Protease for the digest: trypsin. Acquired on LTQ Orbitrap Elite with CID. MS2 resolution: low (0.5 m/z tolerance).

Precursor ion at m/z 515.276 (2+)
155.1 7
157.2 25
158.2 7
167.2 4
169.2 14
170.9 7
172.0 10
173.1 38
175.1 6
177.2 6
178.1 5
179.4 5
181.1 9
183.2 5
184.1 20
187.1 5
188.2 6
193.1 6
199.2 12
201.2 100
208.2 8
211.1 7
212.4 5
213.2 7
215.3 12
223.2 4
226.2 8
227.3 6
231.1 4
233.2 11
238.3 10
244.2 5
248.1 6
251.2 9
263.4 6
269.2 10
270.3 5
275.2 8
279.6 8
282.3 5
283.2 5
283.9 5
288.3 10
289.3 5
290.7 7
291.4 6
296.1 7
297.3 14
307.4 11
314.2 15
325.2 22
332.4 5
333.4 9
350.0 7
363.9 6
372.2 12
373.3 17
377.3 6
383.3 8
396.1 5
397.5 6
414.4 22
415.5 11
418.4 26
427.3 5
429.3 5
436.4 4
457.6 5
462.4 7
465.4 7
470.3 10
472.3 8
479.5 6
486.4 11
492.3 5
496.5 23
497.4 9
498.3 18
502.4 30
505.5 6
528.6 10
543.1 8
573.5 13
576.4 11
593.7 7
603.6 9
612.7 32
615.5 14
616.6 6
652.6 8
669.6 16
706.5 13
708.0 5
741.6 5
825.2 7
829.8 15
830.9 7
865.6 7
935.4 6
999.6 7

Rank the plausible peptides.
AELTIEPEK
ID confidence: probable, 90%
Not ruled out: n/a

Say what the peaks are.
m/z 173.1: a2+
m/z 183.2: b2-H2O+
m/z 201.2: b2+
m/z 314.2: b3+
m/z 373.3: y3+
m/z 397.5: b4-H2O+
m/z 502.4: y4+
m/z 528.6: b5+
m/z 615.5: y5+
m/z 616.6: y5+ M+1
m/z 829.8: y7+
m/z 830.9: y7+ M+1
m/z 865.6: b8-H2O+

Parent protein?
Leucine rich repeat containing 37A (Lrrc37a, B1AWG4), residues 2609 to 2617.

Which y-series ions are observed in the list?
y3, y4, y5 and y7.